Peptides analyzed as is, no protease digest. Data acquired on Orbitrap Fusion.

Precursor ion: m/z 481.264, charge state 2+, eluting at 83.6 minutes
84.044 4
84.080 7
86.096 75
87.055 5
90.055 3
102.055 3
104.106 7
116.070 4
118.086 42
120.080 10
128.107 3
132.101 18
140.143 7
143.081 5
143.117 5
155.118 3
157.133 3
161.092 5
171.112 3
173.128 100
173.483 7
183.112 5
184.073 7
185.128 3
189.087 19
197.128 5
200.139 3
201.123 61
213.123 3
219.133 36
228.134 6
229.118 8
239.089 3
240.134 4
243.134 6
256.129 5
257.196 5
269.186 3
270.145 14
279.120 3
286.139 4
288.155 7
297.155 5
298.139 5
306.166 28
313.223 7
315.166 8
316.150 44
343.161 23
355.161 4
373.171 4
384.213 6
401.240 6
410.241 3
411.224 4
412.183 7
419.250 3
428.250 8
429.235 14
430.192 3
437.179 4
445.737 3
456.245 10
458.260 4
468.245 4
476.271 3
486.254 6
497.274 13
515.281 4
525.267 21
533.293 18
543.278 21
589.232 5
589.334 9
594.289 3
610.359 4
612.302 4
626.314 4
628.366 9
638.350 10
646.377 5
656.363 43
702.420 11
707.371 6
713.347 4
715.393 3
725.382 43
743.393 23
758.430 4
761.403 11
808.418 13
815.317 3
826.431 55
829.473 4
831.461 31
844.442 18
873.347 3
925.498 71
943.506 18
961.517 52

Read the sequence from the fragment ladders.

At charge 2+, a precursor m/z of 481.264 gives a neutral mass of 960.513 Da.

The y-ion series, read from the C-terminus, with a start of 19.018 (water plus a proton):
y1 118.086: +99.068 = V
y2 219.133: +101.047 = T
y3 306.166: +87.033 = S
y4 419.250: +113.084 = L/I
y5 476.271: +57.021 = G
y6 533.293: +57.022 = G
y7 646.377: +113.084 = L/I
y8 761.403: +115.026 = D
Beyond the last y ion, up to the whole peptide (MH+): 200.12 = maybe L/I + S, or T + V; order not shown

b ions read from the N-terminal end; the starting point is a proton (1.007):
b2 201.123: +200.116 = maybe L/I + S, or T + V; order not shown
b3 316.150: +115.027 = D
b4 429.235: +113.085 = L/I
b5 486.254: +57.019 = G
b6 543.278: +57.024 = G
b7 656.363: +113.085 = L/I
b8 743.393: +87.030 = S
b9 844.442: +101.049 = T
From the end of the b ladder to the whole peptide (MH+, less water): 99.07 = V

Reading, N- to C-terminus: (200.116 Da)DLGGLSTV (unresolved stretches are given as masses). Each L may be isoleucine.

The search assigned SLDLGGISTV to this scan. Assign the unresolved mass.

200.116: SL, 200.116 by calculation
Calculated mass 960.513 Da; observed 960.513 Da.

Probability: 0.99
Assignments: immonium L/I (86.096), y1+ (118.086), internal LG-CO (143.117), internal ST-CO (161.092), internal LG (171.112), a2+ (173.128), b2-H2O+ (183.112), internal ST (189.087), b2+ (201.123), y2+ (219.133), internal LGG (228.134), internal LD (229.118), internal DLG (286.139), a3+ (288.155), b3-H2O+ (298.139), y3+ (306.166), internal GGIS (315.166), b3+ (316.150), internal DLGG (343.161), y4-H2O+ (401.240), b4-H2O+ (411.224), y4+ (419.250), b4+ (429.235), y5-H2O+ (458.260), b5-H2O+ (468.245), y5+ (476.271), b5+ (486.254), y6-H2O+ (515.281), b6-H2O+ (525.267), y6+ (533.293), b6+ (543.278), y7-H2O+ (628.366), b7-H2O+ (638.350), y7+ (646.377), b7+ (656.363), a8+ (715.393), b8-H2O+ (725.382), b8+ (743.393), y8+ (761.403), b9-H2O+ (826.431), b9+ (844.442), prec+ (961.517)